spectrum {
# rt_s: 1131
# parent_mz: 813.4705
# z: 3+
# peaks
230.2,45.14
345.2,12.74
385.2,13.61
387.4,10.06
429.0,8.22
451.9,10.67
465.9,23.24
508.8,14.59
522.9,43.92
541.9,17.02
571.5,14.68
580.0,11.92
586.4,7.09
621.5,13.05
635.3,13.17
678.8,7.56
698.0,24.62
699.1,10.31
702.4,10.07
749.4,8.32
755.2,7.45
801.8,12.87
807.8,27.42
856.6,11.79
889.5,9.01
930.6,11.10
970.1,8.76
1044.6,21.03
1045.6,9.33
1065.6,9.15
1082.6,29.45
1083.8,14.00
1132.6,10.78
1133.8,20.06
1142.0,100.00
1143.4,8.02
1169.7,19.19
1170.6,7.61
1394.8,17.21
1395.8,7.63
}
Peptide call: (tmt)-DK(tmt)VENPQSPENK(tmt)PLR
Chance of being right: 99%
Modified residues: a TMT 6/10/11-plex tag on the N-terminus, a TMT 6/10/11-plex tag on K2 and a TMT 6/10/11-plex tag on K12 | Share of listed intensity explained: 59% | Backbone bonds with an ion: 10 of 14 | From protein: Cadherin-17 (Cdh17, Q9R100) | Position in protein: 812-826 | Protein's organism: Mus musculus
Fragment ions: 345.2 (b1); 385.2 (y3); 429.0 (y5++); 465.9 (b4++ or y10+++); 522.9 (b5++); 541.9 (y7++); 571.5 (b6++); 580.0 (y13+++); 635.3 (b7++); 678.8 (b8++); 698.0 (y10++); 702.4 (b2); 755.2 (y11++); 807.8 (p-H2O+++); 856.6 (y5); 930.6 (b4); 1044.6 (b5); 1045.6 (b5 isotope); 1065.6 (y7-NH3); 1082.6 (y7); 1083.8 (y7 isotope); 1132.6 (b14++); 1169.7 (y8); 1170.6 (y8 isotope); 1394.8 (y10); 1395.8 (y10 isotope)

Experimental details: Sampled organism(s): Mus musculus. Proteolysis was carried out with trypsin. What were the spectra measured on? Orbitrap Eclipse. Fragment masses are of low resolution, good to about 0.5 m/z.